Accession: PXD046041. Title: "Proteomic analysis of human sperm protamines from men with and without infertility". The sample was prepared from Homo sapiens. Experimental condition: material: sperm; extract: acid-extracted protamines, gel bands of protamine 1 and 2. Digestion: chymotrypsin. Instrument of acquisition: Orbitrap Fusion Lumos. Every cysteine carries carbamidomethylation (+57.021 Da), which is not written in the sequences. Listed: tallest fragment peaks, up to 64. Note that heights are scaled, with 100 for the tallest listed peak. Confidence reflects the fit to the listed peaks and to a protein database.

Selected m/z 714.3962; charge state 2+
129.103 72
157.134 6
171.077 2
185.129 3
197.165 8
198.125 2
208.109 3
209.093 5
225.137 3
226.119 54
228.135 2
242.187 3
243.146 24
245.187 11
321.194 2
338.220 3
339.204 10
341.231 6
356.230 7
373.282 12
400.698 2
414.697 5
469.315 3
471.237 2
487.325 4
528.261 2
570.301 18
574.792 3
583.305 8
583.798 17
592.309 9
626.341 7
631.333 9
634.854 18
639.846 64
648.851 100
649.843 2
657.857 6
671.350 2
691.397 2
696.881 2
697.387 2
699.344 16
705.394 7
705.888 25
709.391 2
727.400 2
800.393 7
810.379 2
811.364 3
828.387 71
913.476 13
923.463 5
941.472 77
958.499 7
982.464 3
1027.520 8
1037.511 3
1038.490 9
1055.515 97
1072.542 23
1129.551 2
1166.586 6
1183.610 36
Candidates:
#1 AIRNDEELNKLL, probability 99%
Modifications: none; Chemical formula: C61H106N18O21; Mass error: -0.1 ppm; Share of listed intensity explained: 73%; Cleavages seen: 9 of 11; Order taken from the database: A1-I2, N4-D5
Interpreted peaks:
| m/z | ion |
|---|---|
| 648.851 | b_11 2+ |
| 1055.515 | b_9 |
| 941.472 | b_8 |
| 828.387 | b_7 |
| 639.846 | b_11-H2O 2+ |
| 1183.610 | b_10 |
| 705.888 | prec-NH3 2+ |
| 243.146 | int(NK) |
| 570.301 | b_5 |
| 583.798 | b_10-NH3 2+ |
| 699.344 | b_6 |
| 913.476 | a_8 |
| 373.282 | y_3 |
| 245.187 | y_2 |
| 1038.490 | b_9-NH3 |
| 592.309 | b_10 2+ |
| 583.305 | b_10-H2O 2+ |
| 1027.520 | a_9 |
| 356.230 | int(LNK) |
| 800.393 | a_7 |
| 705.394 | prec-H2O 2+ |
| 157.134 | a_2 |
| 1166.586 | b_10-NH3 |
| 341.231 | b_3 |
| 414.697 | b_7 2+ |
| 923.463 | b_8-H2O |
| 487.325 | y_4 |
| 811.364 | b_7-NH3 |
| 185.129 | b_2 |
| 469.315 | y_4-H2O |
| 242.187 | int(KL) |
| 1037.511 | b_9-H2O |
| 228.135 | int(LN) |
| 471.237 | b_8 2+ |
| 671.350 | a_6 |
| 810.379 | b_7-H2O |
| 528.261 | b_9 2+ |